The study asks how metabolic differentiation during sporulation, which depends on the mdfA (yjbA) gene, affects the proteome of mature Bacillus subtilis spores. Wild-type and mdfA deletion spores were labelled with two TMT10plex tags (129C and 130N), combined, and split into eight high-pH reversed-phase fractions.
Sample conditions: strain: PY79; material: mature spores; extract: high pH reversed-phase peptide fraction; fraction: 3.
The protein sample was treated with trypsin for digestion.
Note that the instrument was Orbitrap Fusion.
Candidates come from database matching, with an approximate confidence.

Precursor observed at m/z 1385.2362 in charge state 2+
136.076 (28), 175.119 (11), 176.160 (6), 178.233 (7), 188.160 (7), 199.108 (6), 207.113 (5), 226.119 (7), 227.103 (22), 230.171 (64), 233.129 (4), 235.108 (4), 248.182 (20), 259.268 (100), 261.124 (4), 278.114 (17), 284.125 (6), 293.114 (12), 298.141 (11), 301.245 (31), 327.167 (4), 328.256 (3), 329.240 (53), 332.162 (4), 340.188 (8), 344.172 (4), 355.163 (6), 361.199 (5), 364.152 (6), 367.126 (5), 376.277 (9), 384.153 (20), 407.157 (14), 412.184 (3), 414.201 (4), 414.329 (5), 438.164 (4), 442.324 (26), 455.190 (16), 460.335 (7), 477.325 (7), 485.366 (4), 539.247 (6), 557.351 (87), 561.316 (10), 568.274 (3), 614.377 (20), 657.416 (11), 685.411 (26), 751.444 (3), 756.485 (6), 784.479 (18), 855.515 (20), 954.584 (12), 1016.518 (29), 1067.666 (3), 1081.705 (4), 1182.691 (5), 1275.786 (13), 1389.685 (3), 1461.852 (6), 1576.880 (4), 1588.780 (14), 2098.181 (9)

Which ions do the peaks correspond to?
  175.119 y1+ +R
  361.199 y2+ +W
  561.316 y4+ +TV
  1016.518 y8+
  329.240 b1+ +(+229.16)-V
  442.324 b2+ +L
  557.351 b3+ +D
  614.377 b4+ +G
  685.411 b5+ +A
  784.479 b6+ +V
  855.515 b7+ +A
  954.584 b8+ +V
  1067.666 b9+ +L
  1182.691 b10+ +D
  344.172 y2-NH3+
  301.245 a1+
  414.329 a2+
  657.416 a5+
  756.485 a6+
  199.108 int(EP-CO)
  226.119 int(PQ)
  227.103 int(EP)
  327.167 int(PQT)
  355.163 int(EPQ)
  230.171 tag ion

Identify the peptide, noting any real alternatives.
(+229.16)-VLDGAVAVLDAQSGVEPQTETVWR
Match confidence: 0.99

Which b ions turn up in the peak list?
b1, b2, b3, b4, b5, b6, b7, b8, b9 and b10.

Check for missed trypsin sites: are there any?
Missed cleavages: none.

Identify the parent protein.
Elongation factor G (fusA, P80868), residues 98 to 121.

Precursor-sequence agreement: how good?
The theoretical value, m/z 1385.2347, yields a relative error of +1.1 ppm.